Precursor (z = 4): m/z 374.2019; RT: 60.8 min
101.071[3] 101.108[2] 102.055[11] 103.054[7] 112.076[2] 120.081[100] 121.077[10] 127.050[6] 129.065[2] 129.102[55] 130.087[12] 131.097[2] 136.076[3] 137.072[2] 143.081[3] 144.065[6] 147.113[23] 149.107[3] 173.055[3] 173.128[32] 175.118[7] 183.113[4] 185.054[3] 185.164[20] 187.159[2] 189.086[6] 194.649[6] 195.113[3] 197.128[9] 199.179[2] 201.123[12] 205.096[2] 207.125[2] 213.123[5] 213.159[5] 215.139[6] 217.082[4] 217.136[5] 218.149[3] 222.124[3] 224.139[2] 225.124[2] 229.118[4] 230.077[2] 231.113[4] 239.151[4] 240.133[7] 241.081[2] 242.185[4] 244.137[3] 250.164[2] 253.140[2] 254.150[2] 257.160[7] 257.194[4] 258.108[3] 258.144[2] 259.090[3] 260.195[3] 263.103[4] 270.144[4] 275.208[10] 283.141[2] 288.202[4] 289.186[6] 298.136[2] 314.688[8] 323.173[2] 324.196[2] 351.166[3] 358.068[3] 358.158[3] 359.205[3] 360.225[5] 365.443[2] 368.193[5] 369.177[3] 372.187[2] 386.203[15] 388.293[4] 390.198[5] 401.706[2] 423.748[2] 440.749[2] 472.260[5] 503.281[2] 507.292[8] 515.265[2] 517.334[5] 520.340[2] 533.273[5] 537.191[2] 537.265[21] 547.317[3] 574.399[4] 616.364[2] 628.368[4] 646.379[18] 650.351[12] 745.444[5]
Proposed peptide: KQEFDTVEEIKK
Est. probability: 99%
Chemical formula: C66H108N16O23
Precursor error: +0.8 ppm
Backbone bonds with an ion: 10 of 11
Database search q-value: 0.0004
Observed mass: 1492.778 Da
What each peak is: y1 147.113, y2 275.208, y3 388.293, y3(2+) 194.649, y4 517.334, y5 646.379, y6 745.444, y7(2+) 423.748, b2 257.160, b3 386.203, b4 533.273, y1-18 129.102, y1-17 130.087, y4-18(2+) 250.164, y5-18 628.368, y5-18(2+) 314.688, y8-18(2+) 472.260, b2-18 239.151, b2-17 240.133, b2-18(2+) 120.081, b3-18 368.193, b3-17 369.177, b4-18 515.265, a1 101.108, VEE internal 358.158, imm. Q 101.071, imm. E 102.055

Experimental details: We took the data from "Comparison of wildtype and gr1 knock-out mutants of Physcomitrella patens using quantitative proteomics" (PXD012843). Sample from Physcomitrium patens. Sample details: material: protonema; treatment: low light; mixed genotypes: wild type background (plastid roGFP2 sensor line) and gr1 knockout. Enzyme: trypsin. Run on Q Exactive, fragmented with HCD.